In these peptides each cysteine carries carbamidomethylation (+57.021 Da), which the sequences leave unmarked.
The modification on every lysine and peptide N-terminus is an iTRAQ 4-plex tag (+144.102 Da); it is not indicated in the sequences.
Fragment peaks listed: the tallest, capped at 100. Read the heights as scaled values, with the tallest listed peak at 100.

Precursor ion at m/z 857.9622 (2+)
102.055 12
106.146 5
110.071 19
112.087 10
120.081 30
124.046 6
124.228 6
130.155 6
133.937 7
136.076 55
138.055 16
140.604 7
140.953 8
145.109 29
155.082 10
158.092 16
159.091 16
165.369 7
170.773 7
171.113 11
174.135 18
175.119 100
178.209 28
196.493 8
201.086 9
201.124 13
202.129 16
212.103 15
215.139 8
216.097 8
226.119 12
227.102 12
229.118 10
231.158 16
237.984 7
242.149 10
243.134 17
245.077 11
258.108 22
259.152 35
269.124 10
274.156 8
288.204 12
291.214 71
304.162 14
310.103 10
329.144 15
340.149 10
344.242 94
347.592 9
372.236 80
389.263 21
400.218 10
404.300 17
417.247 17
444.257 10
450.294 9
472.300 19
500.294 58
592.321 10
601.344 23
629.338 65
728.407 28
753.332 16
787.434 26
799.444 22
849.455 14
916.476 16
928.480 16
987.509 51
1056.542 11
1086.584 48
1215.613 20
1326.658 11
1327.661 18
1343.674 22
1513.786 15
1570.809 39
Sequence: GGLQEVAEQLELER
Reliability: 0.90
PTMs: only the fixed ones; Molecular formula: C70[13C]3H123N20[15N]O26; Calculated mass: 1713.9019 Da; Precursor error: +4.6 ppm; Intensity explained: 65%; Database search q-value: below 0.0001; Residues whose order the peaks leave open: L10-E11
Peaks accounted for:
102.055,immonium E
112.087,immonium R-NH3
145.109,cleaved tag
158.092,y1-NH3
171.113,internal GL
174.135,a1
175.119,y1
201.086,internal AE
201.124,internal EV-CO
202.129,b1
215.139,internal LE-CO
229.118,internal EV
231.158,a2
242.149,internal LQ
243.134,internal LE
258.108,internal QE
259.152,b2
304.162,y2
329.144,internal AEQ
344.242,a3
372.236,b3
400.218,y3-NH3
417.247,y3
472.300,a4
500.294,b4
601.344,a5
629.338,b5
728.407,b6
787.434,y6
799.444,b7
849.455,precursor-NH3^2
916.476,y7
928.480,b8
987.509,y8
1056.542,b9
1086.584,y9
1215.613,y10
1326.658,y11-NH3
1343.674,y11
1513.786,y13

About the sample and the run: The material is from Mus musculus. Sample conditions: material: sperm; itraq mix: Cmtm4 knockout and wild type. Proteins were cut into peptides with trypsin. The peptides were measured on Q Exactive.